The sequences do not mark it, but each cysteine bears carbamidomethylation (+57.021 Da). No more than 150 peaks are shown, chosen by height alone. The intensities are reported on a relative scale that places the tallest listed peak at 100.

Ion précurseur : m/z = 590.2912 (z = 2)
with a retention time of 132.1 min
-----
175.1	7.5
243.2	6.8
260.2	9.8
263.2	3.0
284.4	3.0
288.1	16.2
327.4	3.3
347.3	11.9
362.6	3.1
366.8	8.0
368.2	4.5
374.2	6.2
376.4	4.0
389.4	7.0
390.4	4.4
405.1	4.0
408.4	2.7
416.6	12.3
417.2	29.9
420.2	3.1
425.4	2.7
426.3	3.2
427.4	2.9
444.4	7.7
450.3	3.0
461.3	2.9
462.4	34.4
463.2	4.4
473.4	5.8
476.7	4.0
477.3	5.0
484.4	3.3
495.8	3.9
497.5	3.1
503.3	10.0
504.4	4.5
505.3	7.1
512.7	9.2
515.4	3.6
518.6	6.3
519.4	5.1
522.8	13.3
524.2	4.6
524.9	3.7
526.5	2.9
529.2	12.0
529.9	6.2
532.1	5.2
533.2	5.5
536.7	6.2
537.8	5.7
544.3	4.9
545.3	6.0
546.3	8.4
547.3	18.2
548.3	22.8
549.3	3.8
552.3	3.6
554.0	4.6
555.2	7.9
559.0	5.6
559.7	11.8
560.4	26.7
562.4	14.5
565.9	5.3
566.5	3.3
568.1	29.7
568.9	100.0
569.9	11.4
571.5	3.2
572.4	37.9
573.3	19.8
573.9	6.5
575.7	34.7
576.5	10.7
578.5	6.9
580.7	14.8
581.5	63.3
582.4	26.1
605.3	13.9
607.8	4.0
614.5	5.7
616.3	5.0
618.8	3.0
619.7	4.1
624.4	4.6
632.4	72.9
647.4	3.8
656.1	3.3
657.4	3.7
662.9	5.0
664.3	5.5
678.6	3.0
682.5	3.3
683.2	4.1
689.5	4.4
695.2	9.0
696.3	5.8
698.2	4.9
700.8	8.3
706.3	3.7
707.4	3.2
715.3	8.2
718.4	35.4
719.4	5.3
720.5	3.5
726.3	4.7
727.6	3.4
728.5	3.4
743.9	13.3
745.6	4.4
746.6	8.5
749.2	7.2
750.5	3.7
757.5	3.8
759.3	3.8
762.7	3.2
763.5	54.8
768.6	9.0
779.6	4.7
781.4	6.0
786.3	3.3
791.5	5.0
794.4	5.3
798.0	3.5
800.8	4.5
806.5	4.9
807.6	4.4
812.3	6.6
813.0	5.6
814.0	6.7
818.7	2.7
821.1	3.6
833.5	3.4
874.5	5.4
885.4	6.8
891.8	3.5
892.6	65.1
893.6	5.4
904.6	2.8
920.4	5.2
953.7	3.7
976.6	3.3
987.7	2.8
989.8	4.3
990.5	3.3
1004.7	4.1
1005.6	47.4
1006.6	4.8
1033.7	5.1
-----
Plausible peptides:
  [Carbamyl]-MIEMGIDSLK (90%)
Precursor error: +0.3 ppm
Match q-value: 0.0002
Protein: tRNA hydroxylation protein P1 (trhP1, O32034)
Position in protein: 255-264
Taxon: Bacillus subtilis
Peak annotations: y6 at 632.4 | y8 at 892.6 | precursor-H2O++ at 581.5 | y7 at 763.5 | y9 at 1005.6 | b6 at 718.4 | y4 at 462.4 | b3 at 417.2 | b4 at 548.3 | b2 at 288.1 | b5 at 605.3 | y3 at 347.3 | y9++ at 503.3 | a2 or y2 at 260.2 | b1 at 175.1 | y8-H2O at 874.5 | y8 M+1 at 893.6 | b6 M+1 at 719.4 | b8 at 920.4 | y9 M+1 at 1006.6 | b4 M+1 at 549.3 | b7 at 833.5

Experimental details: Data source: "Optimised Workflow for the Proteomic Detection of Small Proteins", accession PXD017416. The material is from Bacillus subtilis subsp. subtilis str. 168. The enzyme used for digestion was trypsin. Peptides were fragmented with CID. The fragment scans are low resolution (about ±0.5 m/z).